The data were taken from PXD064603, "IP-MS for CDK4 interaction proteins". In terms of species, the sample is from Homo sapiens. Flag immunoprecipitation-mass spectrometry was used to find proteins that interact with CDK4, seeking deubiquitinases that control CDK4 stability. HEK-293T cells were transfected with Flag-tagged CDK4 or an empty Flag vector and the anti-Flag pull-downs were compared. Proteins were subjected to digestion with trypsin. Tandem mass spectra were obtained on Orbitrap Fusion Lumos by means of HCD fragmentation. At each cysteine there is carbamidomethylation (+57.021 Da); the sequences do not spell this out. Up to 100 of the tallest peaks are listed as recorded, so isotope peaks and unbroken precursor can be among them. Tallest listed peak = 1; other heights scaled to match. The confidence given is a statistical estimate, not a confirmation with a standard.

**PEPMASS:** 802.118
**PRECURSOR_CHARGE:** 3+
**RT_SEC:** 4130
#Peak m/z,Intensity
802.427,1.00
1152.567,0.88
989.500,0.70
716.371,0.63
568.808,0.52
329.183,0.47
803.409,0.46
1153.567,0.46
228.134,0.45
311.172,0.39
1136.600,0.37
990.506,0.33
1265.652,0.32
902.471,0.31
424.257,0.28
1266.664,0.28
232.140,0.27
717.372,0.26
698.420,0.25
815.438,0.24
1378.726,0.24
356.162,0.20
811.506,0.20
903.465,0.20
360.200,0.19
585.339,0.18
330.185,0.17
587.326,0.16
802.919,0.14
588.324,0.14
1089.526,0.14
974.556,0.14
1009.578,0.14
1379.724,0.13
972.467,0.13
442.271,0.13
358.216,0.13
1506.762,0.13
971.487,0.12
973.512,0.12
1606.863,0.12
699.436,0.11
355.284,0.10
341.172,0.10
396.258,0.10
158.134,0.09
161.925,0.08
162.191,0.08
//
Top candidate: unidentified